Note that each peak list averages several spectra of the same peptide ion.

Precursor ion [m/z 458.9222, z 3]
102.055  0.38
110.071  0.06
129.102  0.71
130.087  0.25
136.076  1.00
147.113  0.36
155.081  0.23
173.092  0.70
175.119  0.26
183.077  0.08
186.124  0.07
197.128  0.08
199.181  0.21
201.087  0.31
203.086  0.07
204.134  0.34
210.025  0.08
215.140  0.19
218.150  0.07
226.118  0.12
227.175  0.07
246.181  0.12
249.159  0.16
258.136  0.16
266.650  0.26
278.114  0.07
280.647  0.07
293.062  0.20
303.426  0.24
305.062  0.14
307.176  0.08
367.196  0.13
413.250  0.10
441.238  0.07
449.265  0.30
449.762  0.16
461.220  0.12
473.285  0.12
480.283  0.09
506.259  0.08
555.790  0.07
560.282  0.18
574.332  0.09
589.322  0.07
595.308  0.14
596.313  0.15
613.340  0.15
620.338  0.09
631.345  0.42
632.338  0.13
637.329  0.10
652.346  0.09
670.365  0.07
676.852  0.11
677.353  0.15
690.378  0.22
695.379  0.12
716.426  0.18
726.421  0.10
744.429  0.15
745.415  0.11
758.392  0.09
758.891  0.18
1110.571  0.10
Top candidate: KGM[Oxidation]QVALGTNAIR (99%)
Modified residues: oxidation on M3
Intensity explained: 14%
Bonds covered: 6 of 12
Peak annotations:
102.055  0.38 ?
110.071  0.06 ?
129.102  0.71 ?
130.087  0.25 ?
136.076  1.00 ?
147.113  0.36 ?
155.081  0.23 ?
173.092  0.70 ?
175.119  0.26 y1
183.077  0.08 ?
186.124  0.07 b2
197.128  0.08 ?
199.181  0.21 ?
201.087  0.31 ?
203.086  0.07 ?
204.134  0.34 ?
210.025  0.08 ?
215.140  0.19 ?
218.150  0.07 ?
226.118  0.12 ?
227.175  0.07 ?
246.181  0.12 ?
249.159  0.16 ?
258.136  0.16 ?
266.650  0.26 ?
278.114  0.07 ?
280.647  0.07 b5^2
293.062  0.20 ?
303.426  0.24 ?
305.062  0.14 ?
307.176  0.08 y6-H2O^2
367.196  0.13 ?
413.250  0.10 ?
441.238  0.07 ?
449.265  0.30 y9-NH3^2
449.762  0.16 y9-NH3^2 iso1
461.220  0.12 b4
473.285  0.12 y4
480.283  0.09 ?
506.259  0.08 ?
555.790  0.07 ?
560.282  0.18 b5
574.332  0.09 y5
589.322  0.07 ?
595.308  0.14 ?
596.313  0.15 ?
613.340  0.15 y6-H2O
620.338  0.09 ?
631.345  0.42 ?
632.338  0.13 ?
637.329  0.10 ?
652.346  0.09 ?
670.365  0.07 ?
676.852  0.11 ?
677.353  0.15 ?
690.378  0.22 ?
695.379  0.12 ?
716.426  0.18 ?
726.421  0.10 ?
744.429  0.15 ?
745.415  0.11 ?
758.392  0.09 ?
758.891  0.18 ?
1110.571  0.10 ?

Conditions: Material from Escherichia coli was analysed. Note that fragmentation was by HCD.